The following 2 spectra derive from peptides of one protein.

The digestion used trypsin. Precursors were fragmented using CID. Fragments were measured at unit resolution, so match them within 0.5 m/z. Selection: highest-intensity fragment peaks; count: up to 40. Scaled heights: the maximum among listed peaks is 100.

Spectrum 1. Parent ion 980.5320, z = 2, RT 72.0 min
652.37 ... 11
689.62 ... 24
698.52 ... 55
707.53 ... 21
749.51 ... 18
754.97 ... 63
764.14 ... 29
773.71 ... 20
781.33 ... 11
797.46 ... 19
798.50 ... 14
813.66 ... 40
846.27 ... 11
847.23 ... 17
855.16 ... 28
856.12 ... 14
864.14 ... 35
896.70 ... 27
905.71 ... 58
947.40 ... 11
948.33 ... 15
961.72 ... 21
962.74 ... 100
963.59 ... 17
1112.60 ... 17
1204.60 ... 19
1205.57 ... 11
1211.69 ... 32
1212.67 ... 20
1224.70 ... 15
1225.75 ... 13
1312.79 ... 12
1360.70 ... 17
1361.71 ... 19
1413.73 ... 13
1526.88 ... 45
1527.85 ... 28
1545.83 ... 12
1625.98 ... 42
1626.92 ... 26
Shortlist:
1. LGLMPERPAFVTTIVTTN	firm
Marked peaks: 749.51 = y7 | 1545.83 = y14 | 773.71 = y14++ | 797.46 = b7 | 1112.60 = b10 +PAF | 1211.69 = b11 +V | 1312.79 = b12 +T | 1413.73 = b13 +T | 707.53 = b13++ | 1526.88 = b14 +I | 764.14 = b14++ | 1625.98 = b15 +V | 813.66 = b15++ | 864.14 = b16++ +T | 1212.67 = b11 iso1 | 1626.92 = b15 iso1

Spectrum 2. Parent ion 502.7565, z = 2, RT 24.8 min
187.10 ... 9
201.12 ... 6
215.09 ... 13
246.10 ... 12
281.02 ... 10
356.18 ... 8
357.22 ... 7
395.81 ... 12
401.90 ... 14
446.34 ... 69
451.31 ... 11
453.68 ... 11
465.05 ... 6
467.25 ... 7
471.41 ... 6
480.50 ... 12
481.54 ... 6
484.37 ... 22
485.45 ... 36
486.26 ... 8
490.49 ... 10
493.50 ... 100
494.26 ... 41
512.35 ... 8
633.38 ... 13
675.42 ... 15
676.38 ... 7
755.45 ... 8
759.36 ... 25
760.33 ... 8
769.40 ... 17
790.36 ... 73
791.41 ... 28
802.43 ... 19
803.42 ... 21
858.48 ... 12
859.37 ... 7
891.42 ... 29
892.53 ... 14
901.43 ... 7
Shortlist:
1. ITDYHEVK	firm
Marked peaks: 246.10 = y2 +VK | 512.35 = y4 +HE | 675.42 = y5 +Y | 790.36 = y6 +D | 395.81 = y6++ | 891.42 = y7 +T | 446.34 = y7++ | 215.09 = b2 +IT | 759.36 = b6 | 858.48 = b7 +V | 187.10 = a2 | 493.50 = precursor-H2O++ | 676.38 = y5 iso1 | 760.33 = b6 iso1 | 791.41 = y6 iso1 | 859.37 = b7 iso1 | 892.53 = y7 iso1

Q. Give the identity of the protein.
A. Phosphoglucomutase (SAMN02745229_04039, A0A1M6G7G0, Butyrivibrio fibrisolvens).

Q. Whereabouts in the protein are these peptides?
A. ITDYHEVK (182-189), LGLMPERPAFVTTIVTTN (348-365).

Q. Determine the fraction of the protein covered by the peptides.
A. Together they cover 26 out of 580 residues (4%).